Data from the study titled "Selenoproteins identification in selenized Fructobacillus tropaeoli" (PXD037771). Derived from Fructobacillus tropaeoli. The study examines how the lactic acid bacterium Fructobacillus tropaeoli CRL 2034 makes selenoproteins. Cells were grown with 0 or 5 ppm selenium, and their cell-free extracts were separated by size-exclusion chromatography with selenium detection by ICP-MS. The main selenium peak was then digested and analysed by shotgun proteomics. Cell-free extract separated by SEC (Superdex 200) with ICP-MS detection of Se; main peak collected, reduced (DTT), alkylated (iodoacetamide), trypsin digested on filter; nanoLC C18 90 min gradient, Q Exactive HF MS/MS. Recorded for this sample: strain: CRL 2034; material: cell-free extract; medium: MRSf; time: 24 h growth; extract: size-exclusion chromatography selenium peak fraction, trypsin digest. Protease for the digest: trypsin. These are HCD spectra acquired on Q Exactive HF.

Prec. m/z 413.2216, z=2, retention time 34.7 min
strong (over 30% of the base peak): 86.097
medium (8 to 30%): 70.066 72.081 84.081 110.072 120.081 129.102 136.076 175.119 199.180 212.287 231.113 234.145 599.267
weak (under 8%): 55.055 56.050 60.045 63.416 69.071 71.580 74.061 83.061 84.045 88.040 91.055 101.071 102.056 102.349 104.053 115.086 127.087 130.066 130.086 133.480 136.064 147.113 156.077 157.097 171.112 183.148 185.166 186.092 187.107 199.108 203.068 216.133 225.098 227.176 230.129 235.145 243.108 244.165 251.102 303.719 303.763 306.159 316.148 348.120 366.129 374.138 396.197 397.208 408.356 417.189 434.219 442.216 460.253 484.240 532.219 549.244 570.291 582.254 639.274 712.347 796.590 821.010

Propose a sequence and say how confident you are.
LIDSYSK (99%)

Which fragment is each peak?
86.097 L/I immonium; 199.180 a2; 136.076 Y immonium; 129.102 y1-H2O; 599.267 y5; 234.145 y2; 84.081 K-NH3 immonium; 147.113 y1; 484.240 y4; 130.086 y1-NH3; 397.208 y3; 348.120 int. DSY-H2O; 712.347 y6; 227.176 b2; 216.133 y2-H2O; 88.040 D immonium; 366.129 int. DSY; 251.102 int. SY; 203.068 int. DS; 316.148 int. IDS; 60.045 S immonium

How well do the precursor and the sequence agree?
We calculate m/z 413.2213, so the error is +0.8 ppm.

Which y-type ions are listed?
y1, y2, y3, y4, y5 and y6.

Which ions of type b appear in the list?
b2.

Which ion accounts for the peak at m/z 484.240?
m/z: 484.240 | Ion: y4 | Description: the last 4 residues (SYSK), charge 1+